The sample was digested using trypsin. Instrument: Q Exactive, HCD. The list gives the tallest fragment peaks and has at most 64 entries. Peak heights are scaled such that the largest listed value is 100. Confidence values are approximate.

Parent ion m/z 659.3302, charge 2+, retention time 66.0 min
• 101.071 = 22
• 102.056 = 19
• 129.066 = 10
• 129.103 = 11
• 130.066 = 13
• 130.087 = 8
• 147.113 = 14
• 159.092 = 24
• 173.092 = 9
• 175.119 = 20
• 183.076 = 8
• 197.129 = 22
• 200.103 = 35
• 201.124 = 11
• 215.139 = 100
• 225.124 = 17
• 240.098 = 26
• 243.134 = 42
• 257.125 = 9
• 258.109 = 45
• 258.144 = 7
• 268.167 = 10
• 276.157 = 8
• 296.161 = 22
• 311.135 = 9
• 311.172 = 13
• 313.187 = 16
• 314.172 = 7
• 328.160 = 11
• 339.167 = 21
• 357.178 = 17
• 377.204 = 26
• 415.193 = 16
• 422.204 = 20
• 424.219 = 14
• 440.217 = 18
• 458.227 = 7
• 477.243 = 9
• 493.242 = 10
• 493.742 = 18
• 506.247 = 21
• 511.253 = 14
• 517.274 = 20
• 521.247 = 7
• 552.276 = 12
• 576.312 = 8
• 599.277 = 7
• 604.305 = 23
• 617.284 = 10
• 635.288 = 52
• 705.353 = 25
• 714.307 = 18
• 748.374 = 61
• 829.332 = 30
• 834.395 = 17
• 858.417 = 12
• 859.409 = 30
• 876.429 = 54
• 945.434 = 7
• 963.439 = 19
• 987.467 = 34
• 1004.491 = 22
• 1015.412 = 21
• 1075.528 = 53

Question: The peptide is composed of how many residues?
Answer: Residues: 11.

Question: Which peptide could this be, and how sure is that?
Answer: ELAQQIEETEK
Estimated probability: 99%

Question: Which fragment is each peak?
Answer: 101.071 is imm. Q | 102.056 is a1+ | 129.103 is y1-H2O+ | 130.087 is y1-NH3+ | 147.113 is y1+ | 200.103 is int AQ | 215.139 is a2+ | 225.124 is b2-H2O+ | 243.134 is b2+ | 257.125 is int QQ | 258.144 is y2-H2O+ | 276.157 is y2+ | 296.161 is b3-H2O+ | 313.187 is int LAQ | 314.172 is b3+ | 328.160 is int AQQ | 377.204 is y3+ | 424.219 is b4-H2O+ | 493.742 is y8-H2O++ | 506.247 is y4+ | 552.276 is b5-H2O+ | 617.284 is y5-H2O+ | 635.288 is y5+ | 748.374 is y6+ | 858.417 is y7-H2O+ | 859.409 is y7-NH3+ | 876.429 is y7+ | 987.467 is y8-NH3+ | 1004.491 is y8+ | 1075.528 is y9+